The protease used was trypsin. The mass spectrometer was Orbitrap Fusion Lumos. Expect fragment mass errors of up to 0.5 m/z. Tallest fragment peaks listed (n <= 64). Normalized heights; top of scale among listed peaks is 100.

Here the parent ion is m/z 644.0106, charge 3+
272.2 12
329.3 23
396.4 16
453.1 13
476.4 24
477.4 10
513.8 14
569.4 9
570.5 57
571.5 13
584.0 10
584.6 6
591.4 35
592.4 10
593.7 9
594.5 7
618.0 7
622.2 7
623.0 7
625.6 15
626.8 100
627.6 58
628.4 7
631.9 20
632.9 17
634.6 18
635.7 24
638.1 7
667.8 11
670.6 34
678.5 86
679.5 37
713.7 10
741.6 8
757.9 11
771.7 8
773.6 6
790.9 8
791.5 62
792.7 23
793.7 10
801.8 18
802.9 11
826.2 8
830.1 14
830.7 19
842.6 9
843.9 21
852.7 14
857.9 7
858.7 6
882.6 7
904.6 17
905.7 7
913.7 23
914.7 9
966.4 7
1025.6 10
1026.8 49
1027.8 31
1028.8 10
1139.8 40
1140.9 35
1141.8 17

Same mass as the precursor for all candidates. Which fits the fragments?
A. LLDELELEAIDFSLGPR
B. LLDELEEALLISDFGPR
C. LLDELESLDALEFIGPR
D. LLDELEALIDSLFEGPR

The answer is B, LLDELEEALLISDFGPR.

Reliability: secure, 99%
Peak labels: 272.2 -> y(2); 329.3 -> y(3); 476.4 -> y(4); 591.4 -> y(5); 678.5 -> y(6); 791.5 -> y(7); 396.4 -> y(7)++; 904.6 -> y(8); 453.1 -> y(8)++; 852.7 -> y(15)++; 584.6 -> b(5); 842.6 -> b(7); 913.7 -> b(8); 1026.8 -> b(9); 513.8 -> b(9)++; 1139.8 -> b(10); 570.5 -> b(10)++; 626.8 -> b(11)++; 670.6 -> b(12)++; 801.8 -> b(14)++; 830.1 -> b(15)++; 773.6 -> y(7)-H2O; 618.0 -> b(11)-H2O++; 477.4 -> y(4) isotope; 592.4 -> y(5) isotope; 679.5 -> y(6) isotope; 792.7 -> y(7) isotope; 905.7 -> y(8) isotope; 914.7 -> b(8) isotope; 1027.8 -> b(9) isotope; 1140.9 -> b(10) isotope